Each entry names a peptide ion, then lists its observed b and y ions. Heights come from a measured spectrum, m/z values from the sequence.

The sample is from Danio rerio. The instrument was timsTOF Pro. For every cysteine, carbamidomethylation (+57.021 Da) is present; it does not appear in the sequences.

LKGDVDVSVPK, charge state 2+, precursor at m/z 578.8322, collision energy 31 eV
242.186 <118> b2
244.166 <291> y2
299.208 <59> b3
343.234 <86> y3
414.235 <320> b4
430.266 <231> y4
513.303 <87> b5
529.334 <181> y5
628.330 <114> b6
644.361 <276> y6
727.398 <151> b7
743.430 <200> y7
814.430 <123> b8
858.457 <90> y8
913.499 <215> b9
915.478 <999> y9
1010.552 <58> b10
1043.573 <14> y10

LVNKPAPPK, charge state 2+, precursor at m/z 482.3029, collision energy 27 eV
213.160 <63> b2
244.166 <213> y2
327.203 <128> b3
341.218 <999> y3
412.255 <69> y4
455.298 <76> b4
509.308 <535> y5
552.350 <112> b5
623.388 <321> b6
637.403 <144> y6
720.440 <97> b7
751.446 <212> y7
817.493 <24> b8
850.515 <155> y8

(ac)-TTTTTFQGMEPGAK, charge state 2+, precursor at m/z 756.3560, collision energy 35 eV
346.161 <252> b3
372.224 <999> y4
447.209 <271> b4
501.267 <757> y5
548.256 <466> b5
632.307 <369> y6
689.329 <456> y7
695.325 <213> b6
817.387 <262> y8
880.405 <165> b8
964.456 <301> y9
1011.445 <87> b9
1065.503 <572> y10
1140.488 <175> b10
1166.551 <87> y11
1267.599 <87> y12

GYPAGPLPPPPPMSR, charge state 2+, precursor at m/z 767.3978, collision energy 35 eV
318.145 <506> b3
389.182 <284> b4
393.191 <777> y3
446.203 <469> b5
490.244 <382> y4
543.256 <111> b6
587.297 <333> y5
656.340 <592> b7
684.350 <999> y6
753.393 <666> b8
781.403 <506> y7
850.446 <592> b9
878.455 <641> y8
1088.592 <160> y10
1145.614 <111> y11

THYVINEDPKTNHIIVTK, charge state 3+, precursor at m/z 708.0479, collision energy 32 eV
239.114 <144> b2
248.160 <38> y2
251.126 <51> b4²⁺
347.229 <153> y3
355.732 <68> y6²⁺
402.177 <329> b3
412.753 <53> y7²⁺
429.211 <90> b7²⁺
460.313 <186> y4
463.277 <172> y8²⁺
501.246 <243> b4
527.324 <69> y9²⁺
535.251 <32> b9²⁺
573.397 <61> y5
575.851 <999> y10²⁺
599.299 <39> b10²⁺
614.330 <84> b5
633.364 <84> y11²⁺
649.822 <69> b11²⁺
697.886 <90> y12²⁺
706.844 <72> b12²⁺
710.456 <53> y6
728.373 <52> b6
754.907 <198> y13²⁺
775.373 <165> b13²⁺
811.449 <166> y14²⁺
824.499 <126> y7
831.915 <58> b14²⁺
857.415 <45> b7
860.983 <126> y15²⁺
888.457 <30> b15²⁺
925.547 <81> y8
937.992 <108> b16²⁺
942.515 <347> y16²⁺
972.442 <107> b8
988.515 <20> b17²⁺
1053.641 <13> y9
1069.495 <33> b9
1150.694 <43> y10

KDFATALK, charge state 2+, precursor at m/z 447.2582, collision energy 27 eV
244.129 <240> b2
260.197 <234> y2
331.234 <234> y3
391.198 <344> b3
432.282 <337> y4
462.235 <422> b4
503.319 <779> y5
563.282 <162> b5
634.320 <422> b6
650.387 <629> y6
747.404 <967> b7
765.414 <999> y7

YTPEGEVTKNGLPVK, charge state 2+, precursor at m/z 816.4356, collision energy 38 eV
246.181 <760> y2
265.118 <859> b2
343.234 <999> y3
456.318 <366> y4
491.214 <816> b4
513.340 <310> y5
548.235 <380> b5
627.382 <689> y6
677.278 <127> b6
755.477 <310> y7
776.346 <535> b7
856.525 <324> y8
877.394 <281> b8
955.594 <689> y9
1084.636 <605> y10
1141.658 <689> y11
1270.700 <169> y12
1289.637 <127> b12
1367.753 <183> y13